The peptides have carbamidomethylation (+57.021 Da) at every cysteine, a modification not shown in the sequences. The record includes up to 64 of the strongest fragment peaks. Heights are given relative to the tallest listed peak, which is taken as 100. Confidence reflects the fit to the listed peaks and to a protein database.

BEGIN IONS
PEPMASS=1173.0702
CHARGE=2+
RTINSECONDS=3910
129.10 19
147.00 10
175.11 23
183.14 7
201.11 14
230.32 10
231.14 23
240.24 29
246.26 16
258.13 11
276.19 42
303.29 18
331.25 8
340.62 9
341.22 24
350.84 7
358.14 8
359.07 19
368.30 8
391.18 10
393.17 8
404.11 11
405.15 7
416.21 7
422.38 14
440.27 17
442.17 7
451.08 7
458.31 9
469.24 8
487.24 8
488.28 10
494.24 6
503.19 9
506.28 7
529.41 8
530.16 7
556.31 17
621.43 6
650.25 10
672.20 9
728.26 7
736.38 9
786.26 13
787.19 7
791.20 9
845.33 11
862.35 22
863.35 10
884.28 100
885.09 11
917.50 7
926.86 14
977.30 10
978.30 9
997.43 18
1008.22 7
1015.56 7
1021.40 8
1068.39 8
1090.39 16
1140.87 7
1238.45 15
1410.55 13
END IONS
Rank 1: EQQTSTFLGN[+0.9840]GIAIPHGTTDTR
Confidence: 95%
Formula: C99H157N29O37 | Monoisotopic mass: 2344.1295 Da | Error: -1.6 ppm | Bonds covered: 11 of 21 | Neutral mass: 2344.126 Da
Identified fragments: [(884.28, "y8"), (276.19, "y2"), (175.11, "y1"), (997.43, "y9"), (556.31, "b5-H2O"), (1090.39, "b10-NH3"), (1238.45, "y12"), (1410.55, "y14"), (885.09, "y8 isotope"), (258.13, "b2"), (391.18, "y3"), (650.25, "y6"), (469.24, "b4-H2O"), (1068.39, "y10"), (487.24, "b4"), (368.30, "b3-H2O"), (358.14, "a3"), (917.50, "b8-H2O")]

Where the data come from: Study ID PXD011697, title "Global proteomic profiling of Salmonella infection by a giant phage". Material from Salmonella phage SPN3US was analysed. Conditions of this sample: material: cells; medium: M9CA medium with glucose. Digestion of the proteins employed trypsin. Spectra were acquired on Orbitrap Fusion Lumos. Expect fragment mass errors of up to 0.5 m/z.